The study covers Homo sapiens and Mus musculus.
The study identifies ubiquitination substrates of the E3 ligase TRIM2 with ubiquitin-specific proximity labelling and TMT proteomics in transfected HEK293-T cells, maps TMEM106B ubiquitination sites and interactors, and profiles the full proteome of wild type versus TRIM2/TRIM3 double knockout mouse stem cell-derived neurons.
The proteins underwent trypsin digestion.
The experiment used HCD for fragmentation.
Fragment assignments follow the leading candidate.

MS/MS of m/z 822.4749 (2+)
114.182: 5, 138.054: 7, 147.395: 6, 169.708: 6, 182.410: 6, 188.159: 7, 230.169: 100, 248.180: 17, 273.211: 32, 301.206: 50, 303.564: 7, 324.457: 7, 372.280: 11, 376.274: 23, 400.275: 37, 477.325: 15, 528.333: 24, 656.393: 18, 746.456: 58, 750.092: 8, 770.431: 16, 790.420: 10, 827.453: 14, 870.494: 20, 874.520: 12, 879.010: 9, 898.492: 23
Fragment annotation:
376.27  y1
477.33  y2
746.46  y5
874.52  y7
301.21  b1
400.28  b2
528.33  b3
656.39  b4
770.43  b5
827.45  b6
898.49  b7
273.21  a1
372.28  a2
870.49  a7
230.17  intact tag
Proposed sequence: (+229.16)-AVQQNGAPATTK(+229.16) (99%)
Theoretical neutral mass: 1642.9408 Da
Error: -3.4 ppm
Protein: Very long chain fatty acid elongase 1 (Elovl1, Q9JLJ5)
Position in protein: 264-275
Taxon: Mus musculus
Order not fixed by the main ion series: P8-T10